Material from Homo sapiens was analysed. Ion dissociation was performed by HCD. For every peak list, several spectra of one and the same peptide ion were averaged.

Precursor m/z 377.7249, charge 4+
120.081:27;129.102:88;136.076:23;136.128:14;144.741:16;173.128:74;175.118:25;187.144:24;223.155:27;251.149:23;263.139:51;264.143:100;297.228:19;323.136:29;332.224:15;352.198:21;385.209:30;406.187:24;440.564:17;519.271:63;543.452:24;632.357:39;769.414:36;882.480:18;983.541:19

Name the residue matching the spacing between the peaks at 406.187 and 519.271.
The separation is 113.084, consistent with leucine or isoleucine (L/I) at residue mass 113.084.

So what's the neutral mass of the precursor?
Result 1506.870 Da; calc: (m/z − 1.00728) × 4.

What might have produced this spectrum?
SIKPVTLHLIAC[+57.0215]R
Posterior probability: 99%
Close rivals: none close

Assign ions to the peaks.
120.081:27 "?";129.102:88 "?";136.076:23 "?";136.128:14 "?";144.741:16 "?";173.128:74 "a2";175.118:25 "y1";187.144:24 "?";223.155:27 "?";251.149:23 "?";263.139:51 "?";264.143:100 "?";297.228:19 "?";323.136:29 "?";332.224:15 "?";352.198:21 "int(TLH)";385.209:30 "y6++";406.187:24 "y3";440.564:17 "?";519.271:63 "y4";543.452:24 "?";632.357:39 "y5";769.414:36 "y6";882.480:18 "?";983.541:19 "y8"